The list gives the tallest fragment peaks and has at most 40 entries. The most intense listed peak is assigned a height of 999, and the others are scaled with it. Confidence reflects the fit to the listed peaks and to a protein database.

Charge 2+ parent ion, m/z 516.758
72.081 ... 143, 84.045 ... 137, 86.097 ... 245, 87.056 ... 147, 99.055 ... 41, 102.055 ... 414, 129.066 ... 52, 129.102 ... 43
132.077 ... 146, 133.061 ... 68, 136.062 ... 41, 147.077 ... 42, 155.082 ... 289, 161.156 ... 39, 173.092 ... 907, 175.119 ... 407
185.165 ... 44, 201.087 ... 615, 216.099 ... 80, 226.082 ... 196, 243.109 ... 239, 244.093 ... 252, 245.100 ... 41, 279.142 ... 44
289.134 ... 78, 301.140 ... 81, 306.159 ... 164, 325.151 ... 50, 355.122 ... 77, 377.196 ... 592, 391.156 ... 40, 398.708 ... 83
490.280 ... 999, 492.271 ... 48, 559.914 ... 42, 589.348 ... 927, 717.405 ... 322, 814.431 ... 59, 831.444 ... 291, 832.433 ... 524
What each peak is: 490.280 [y4+], 589.348 [y5+], 173.092 [a2+], 201.087 [b2+], 377.196 [y3+], 832.433 [y7+], 102.055 [immonium E], 175.119 [y1+], 717.405 [y6+], 244.093 [int N(deam)Q], 86.097 [immonium L/I], 306.159 [y2+], 72.081 [immonium V], 84.045 [immonium E-H2O], 216.099 [int N(deam)Q-CO], 289.134 [y2-NH3+]
Sequences that fit:
1. AEN(deam)QVLAMR (good, 90%)
Modifications: deamidation on N3; Molecular formula: C42H73N13O15S; Share of listed intensity explained: 75%; Taxon: Homo sapiens; Neutral mass: 1031.501 Da; Order not shown by the fragments: A1-E2

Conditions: Organism of origin: Homo sapiens. Label-free proteomics compared omental adipose tissue from individuals with gestational diabetes mellitus and individuals with normal glucose tolerance to find proteins linked to insulin resistance. Six patients per group were analysed, and follow-up knockdown work used 3T3-L1 adipocytes. The protease used was trypsin. Fragmented by HCD.